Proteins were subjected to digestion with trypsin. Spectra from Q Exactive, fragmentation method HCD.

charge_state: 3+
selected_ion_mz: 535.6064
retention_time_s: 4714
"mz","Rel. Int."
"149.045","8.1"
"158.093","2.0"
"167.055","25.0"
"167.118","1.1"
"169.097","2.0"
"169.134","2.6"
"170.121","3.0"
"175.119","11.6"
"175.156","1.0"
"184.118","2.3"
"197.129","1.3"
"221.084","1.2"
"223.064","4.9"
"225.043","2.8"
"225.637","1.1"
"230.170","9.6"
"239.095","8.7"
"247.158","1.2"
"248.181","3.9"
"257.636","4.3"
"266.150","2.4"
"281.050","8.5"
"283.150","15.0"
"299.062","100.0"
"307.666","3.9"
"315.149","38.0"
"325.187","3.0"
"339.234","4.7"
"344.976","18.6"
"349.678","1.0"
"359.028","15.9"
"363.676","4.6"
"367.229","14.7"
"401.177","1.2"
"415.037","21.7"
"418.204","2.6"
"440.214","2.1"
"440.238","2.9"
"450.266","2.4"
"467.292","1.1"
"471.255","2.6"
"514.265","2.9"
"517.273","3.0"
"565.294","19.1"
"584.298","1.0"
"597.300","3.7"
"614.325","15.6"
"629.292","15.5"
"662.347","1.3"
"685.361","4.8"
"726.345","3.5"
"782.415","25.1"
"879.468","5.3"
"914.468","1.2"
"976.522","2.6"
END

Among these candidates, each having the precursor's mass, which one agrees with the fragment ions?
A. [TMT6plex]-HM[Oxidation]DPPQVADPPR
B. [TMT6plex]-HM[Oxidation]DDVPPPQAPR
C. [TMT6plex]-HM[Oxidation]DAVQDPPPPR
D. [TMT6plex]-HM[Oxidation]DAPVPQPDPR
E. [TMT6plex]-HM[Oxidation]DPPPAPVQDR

E

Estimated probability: 99%
Fragment assignments: 158.093 y1-NH3, 175.119 y1, 184.118 b1 2+, 230.170 intact tag, 257.636 b2 2+, 266.150 PPA internal, 307.666 y5 2+, 315.149 b3 2+, 325.187 PVQ internal, 339.234 a1, 363.676 b4 2+, 367.229 b1, 401.177 y3-NH3, 418.204 y3, 440.214 PVQD internal, 440.238 y8 2+, 450.266 b2-CH4SO, 514.265 b2, 517.273 y4, 565.294 b3-CH4SO, 597.300 y5-NH3, 614.325 y5, 629.292 b3, 662.347 b4-CH4SO, 685.361 y6, 726.345 b4, 782.415 y7, 879.468 y8, 976.522 y9